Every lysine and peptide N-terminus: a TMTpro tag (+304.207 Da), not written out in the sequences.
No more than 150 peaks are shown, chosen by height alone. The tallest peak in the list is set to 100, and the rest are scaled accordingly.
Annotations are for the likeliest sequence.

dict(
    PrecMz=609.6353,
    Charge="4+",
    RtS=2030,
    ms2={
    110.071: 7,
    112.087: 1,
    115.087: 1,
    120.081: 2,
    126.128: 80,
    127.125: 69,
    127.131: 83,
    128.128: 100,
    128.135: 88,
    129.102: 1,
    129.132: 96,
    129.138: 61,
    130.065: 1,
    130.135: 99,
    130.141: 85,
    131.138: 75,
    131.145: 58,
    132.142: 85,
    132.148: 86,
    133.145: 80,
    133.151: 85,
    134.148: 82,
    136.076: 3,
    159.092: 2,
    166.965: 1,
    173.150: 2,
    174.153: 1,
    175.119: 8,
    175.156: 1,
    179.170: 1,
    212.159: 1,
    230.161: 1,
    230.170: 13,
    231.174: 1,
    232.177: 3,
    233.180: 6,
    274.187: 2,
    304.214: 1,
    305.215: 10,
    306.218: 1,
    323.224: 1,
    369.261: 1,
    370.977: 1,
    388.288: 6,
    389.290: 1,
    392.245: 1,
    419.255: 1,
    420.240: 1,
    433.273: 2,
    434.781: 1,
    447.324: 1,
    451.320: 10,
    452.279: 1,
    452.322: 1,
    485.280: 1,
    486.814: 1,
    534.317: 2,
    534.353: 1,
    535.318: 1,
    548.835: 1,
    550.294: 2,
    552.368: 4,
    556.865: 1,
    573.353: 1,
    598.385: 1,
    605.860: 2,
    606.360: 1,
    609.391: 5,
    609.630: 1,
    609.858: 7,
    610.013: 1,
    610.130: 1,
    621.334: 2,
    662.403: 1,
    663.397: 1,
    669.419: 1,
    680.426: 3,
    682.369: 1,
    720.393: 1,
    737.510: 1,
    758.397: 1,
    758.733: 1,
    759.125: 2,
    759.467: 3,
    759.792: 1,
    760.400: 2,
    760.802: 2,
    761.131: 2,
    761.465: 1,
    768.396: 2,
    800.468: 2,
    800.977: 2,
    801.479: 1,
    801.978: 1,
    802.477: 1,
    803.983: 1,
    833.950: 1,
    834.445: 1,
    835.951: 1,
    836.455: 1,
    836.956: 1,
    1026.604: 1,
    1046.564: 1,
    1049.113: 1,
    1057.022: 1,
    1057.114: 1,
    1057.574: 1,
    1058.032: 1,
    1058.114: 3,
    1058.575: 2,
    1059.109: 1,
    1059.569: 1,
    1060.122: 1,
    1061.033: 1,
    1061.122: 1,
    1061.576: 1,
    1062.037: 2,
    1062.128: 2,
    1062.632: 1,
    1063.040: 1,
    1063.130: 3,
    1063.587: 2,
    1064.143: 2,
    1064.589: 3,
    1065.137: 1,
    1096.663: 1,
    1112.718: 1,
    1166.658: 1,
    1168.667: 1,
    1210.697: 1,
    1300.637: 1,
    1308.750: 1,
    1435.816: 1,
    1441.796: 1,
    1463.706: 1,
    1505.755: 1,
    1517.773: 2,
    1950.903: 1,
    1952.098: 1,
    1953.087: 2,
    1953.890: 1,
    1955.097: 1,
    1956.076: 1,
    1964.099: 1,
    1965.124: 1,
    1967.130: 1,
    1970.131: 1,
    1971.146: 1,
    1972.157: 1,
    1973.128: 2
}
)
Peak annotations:
y1 451.320
y2 552.368
y3 680.426
y4 1112.718
y4++ 556.865
b1 737.510
b1++ 369.261
b2++ 434.781
b4 1096.663
b4++ 548.835
b5 1210.697
b5++ 605.860
b6++ 662.403
y2-H2O 534.353
y3-NH3 663.397
prec++++ 609.630
cleaved tag 305.215
reporter 126.128
reporter 127.125
reporter 127.131
reporter 128.128
reporter 128.135
reporter 129.132
reporter 129.138
reporter 130.135
reporter 130.141
reporter 131.138
reporter 131.145
reporter 132.142
reporter 132.148
reporter 133.145
reporter 133.151
reporter 134.148
cleaved tag isotope 306.218
y1 isotope 452.322
b5++ isotope 606.360
First choice: KMVENIKQTK
Match probability: 0.99
Other possibilities: none
Chemical formula: C84[13C]28H195N19[15N]8O28S
Calculated monoisotopic mass: 2434.5088 Da
Mass error: +1.4 ppm
Matched intensity: 87%
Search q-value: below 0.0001
From protein: Sister chromatid cohesion protein PDS5 homolog B (PDS5B, Q9NTI5)
Location: 1042-1051
Species: Homo sapiens
Observed mass: 2434.512 Da
Residues the ladder does not order: V3-E4

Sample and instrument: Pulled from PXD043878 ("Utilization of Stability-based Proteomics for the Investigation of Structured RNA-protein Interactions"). The sample material stems from Homo sapiens. The sample: strain: LNCaP; material: nuclear lysate. Protease for the digest: trypsin. MS2 spectra: HCD, acquired on Orbitrap Exploris 480.